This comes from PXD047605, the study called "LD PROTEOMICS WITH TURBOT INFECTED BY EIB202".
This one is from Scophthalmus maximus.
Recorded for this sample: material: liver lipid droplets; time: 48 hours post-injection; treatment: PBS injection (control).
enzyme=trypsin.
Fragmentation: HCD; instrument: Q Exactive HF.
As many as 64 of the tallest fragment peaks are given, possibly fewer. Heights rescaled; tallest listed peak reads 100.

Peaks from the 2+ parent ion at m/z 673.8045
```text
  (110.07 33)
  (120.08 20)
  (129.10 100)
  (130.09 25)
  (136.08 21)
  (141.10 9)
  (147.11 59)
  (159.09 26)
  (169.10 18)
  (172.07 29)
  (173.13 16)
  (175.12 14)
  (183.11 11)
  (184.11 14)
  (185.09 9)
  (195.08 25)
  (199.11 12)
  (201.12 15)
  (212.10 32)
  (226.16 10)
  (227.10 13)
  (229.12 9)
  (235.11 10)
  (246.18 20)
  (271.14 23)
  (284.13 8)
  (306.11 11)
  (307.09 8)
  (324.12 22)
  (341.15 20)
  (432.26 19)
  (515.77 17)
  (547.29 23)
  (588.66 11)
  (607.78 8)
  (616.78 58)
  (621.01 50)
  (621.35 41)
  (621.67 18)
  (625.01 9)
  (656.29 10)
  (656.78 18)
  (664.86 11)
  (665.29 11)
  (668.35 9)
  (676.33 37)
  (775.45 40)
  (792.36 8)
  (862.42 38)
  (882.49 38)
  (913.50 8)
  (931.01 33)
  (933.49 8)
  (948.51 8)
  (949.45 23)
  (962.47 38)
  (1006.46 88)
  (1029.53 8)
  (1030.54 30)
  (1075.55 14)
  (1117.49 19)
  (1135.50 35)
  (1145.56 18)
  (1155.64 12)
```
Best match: NPEGSWEDWVK
How sure: near certain, 99%
PTMs: none
Share of listed intensity explained: 48%
Backbone bonds with an ion: 9 of 10
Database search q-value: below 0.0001
Measured neutral mass: 1345.594 Da
Identified fragments: y1-H2O (129.10), y8 (1006.46), y1 (147.11), y10 2+ (616.78), y5 (676.33), y9 (1135.50), b2 (212.10), imm. W (159.09), b2-NH3 (195.08), y1-NH3 (130.09), y4 (547.29), y7 (949.45), b3-NH3 (324.12), b3 (341.15), y2 (246.18), y9-H2O (1117.49), y3 (432.26), a2 (184.11), int(PE) (227.10), int(PE-CO) (199.11), prec-NH3 2+ (665.29), int(PEG) (284.13), y10-H2O 2+ (607.78)